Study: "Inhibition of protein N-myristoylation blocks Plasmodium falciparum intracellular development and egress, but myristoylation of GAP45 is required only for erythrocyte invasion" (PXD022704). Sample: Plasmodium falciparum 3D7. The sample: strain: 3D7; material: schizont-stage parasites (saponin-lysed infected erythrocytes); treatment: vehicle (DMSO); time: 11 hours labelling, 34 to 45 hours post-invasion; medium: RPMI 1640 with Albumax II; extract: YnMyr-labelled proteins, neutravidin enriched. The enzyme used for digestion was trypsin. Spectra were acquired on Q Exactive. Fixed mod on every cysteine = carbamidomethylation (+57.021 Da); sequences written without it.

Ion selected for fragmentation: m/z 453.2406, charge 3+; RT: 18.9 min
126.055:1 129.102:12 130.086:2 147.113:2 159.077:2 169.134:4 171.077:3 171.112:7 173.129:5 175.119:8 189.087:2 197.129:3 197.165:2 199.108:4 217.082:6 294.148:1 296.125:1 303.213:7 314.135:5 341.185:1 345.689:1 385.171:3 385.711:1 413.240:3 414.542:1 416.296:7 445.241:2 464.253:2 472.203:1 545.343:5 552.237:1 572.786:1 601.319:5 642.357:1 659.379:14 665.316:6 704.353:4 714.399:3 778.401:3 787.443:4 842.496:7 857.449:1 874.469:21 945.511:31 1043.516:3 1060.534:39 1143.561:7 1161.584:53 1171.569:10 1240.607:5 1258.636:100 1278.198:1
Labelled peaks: y11 at 1258.636, y10 at 1161.584, y9 at 1060.534, y8 at 945.511, y7 at 874.469, y5 at 659.379, y1 at 175.119, y3 at 416.296, internal PT-28 at 171.112, y2 at 303.213, y10-18 at 1143.561, internal TD at 217.082, y11-18 at 1240.607, y4 at 545.343, internal PTD at 314.135, a2 at 169.134, internal PT at 199.108, y6 at 787.443, y9-17 at 1043.516, b2 at 197.129, internal PTDA at 385.171, internal AS at 159.077, internal TD-28 at 189.087, y8-18^2 at 464.253, y10-17^2 at 572.786, y5-17 at 642.357, internal PTD-18 at 296.125, y6-17^2 at 385.711, y7-17 at 857.449, internal PTDAS at 472.203
Peptide: VPTDASQNEIKR
Estimated confidence: 0.99
Also possible: none close
Molecular formula: C56H96N18O21
Theoretical neutral mass: 1356.6997 Da
Mass error: +0.2 ppm
Cleavages seen: 11 of 11
Protein match: DnaJ protein, putative (PF3D7_0523400, Q8I3N0)
Location: 202-213
Measured neutral mass: 1356.700 Da
Stretches of unproven order: none